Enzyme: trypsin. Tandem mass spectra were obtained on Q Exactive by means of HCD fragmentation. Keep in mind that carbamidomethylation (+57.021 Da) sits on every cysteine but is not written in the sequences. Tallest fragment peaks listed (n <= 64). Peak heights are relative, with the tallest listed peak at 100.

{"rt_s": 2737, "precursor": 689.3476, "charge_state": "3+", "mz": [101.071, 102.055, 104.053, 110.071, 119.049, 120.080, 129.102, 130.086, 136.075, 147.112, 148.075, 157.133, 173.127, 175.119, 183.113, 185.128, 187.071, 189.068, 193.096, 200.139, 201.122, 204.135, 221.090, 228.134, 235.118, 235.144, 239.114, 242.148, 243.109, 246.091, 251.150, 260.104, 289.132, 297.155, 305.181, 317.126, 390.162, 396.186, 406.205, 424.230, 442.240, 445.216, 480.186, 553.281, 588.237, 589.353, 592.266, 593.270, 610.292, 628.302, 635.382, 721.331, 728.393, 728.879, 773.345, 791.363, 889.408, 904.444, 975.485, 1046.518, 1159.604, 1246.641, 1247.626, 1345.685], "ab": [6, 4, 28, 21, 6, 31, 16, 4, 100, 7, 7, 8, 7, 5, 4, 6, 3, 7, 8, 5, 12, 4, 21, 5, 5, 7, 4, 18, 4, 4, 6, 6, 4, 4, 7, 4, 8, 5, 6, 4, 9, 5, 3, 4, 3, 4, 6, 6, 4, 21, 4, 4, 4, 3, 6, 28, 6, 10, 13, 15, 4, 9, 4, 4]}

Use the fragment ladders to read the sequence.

Since the precursor at m/z 689.3476 has charge 3+, its neutral mass is 2065.021 Da.

y series, reading in from the C-terminus, initial value water plus a proton (19.018):
y1 147.112: +128.094 = K
y2 204.135: +57.023 = G
y3 305.181: +101.046 = T
y4 442.240: +137.059 = H
y(n) 628.302: +186.062 = tentatively W, or A + D, or E + G, order unknown
y(n) 791.363: +163.061 = Y
y(n) 904.444: +113.081 = L/I
y(n) 975.485: +71.041 = A
y(n) 1046.518: +71.033 = A
y(n) 1159.604: +113.086 = L/I
y(n) 1246.641: +87.037 = S
The last y ion falls 819.39 short of MH+, which corresponds to an unresolved gap

From a start of one proton (1.007), the b ions read from the N-terminal end:
b2 221.090: +220.083 = tentatively G + Y, order unknown
b(n) 480.186: +259.096 = tentatively C(+57.02) + V, or M + Q, order unknown
b(n) 593.270: +113.084 = L/I
b(n) 721.331: +128.061 = Q

The complement of y 1246.641 lies 99.06 from b 721.331: V

Putting the steps together: [220.083 Da][259.096 Da]LQVSLAALY[186.062 Da]HTGK. This is not a full sequence. Any L could be I.

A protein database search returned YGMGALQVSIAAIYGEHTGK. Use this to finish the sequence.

YG weighs 220.085, for the gap of 220.083.
MGA weighs 259.099, for the gap of 259.096.
GE weighs 186.064, for the gap of 186.062.
Peptide mass: 2065.030 Da (calculated).

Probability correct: 99%
Peak labels: 101.071 Imm-Q | 102.055 Imm-E | 104.053 Imm-M | 110.071 Imm-H | 129.102 y1-H2O | 130.086 y1-NH3 | 136.075 Imm-Y | 147.112 y1 | 157.133 internal-AL-CO | 173.127 internal-SI-CO | 183.113 internal-SI-H2O | 185.128 internal-AL | 187.071 internal-GE | 189.068 internal-GM | 193.096 a2 | 200.139 internal-QV-CO | 201.122 internal-SI | 204.135 y2 | 221.090 b2 | 228.134 internal-QV | 239.114 internal-HT | 242.148 internal-LQ | 246.091 internal-GMG | 260.104 internal-MGA | 305.181 y3 | 317.126 internal-GMGA | 396.186 y7++ | 424.230 y4-H2O | 442.240 y4 | 480.186 b5 | 593.270 b6 | 610.292 y6-H2O | 628.302 y6 | 721.331 b7 | 728.879 y14-NH3++ | 773.345 y7-H2O | 791.363 y7 | 889.408 b9-H2O | 904.444 y8 | 975.485 y9 | 1046.518 y10 | 1159.604 y11 | 1246.641 y12 | 1345.685 y13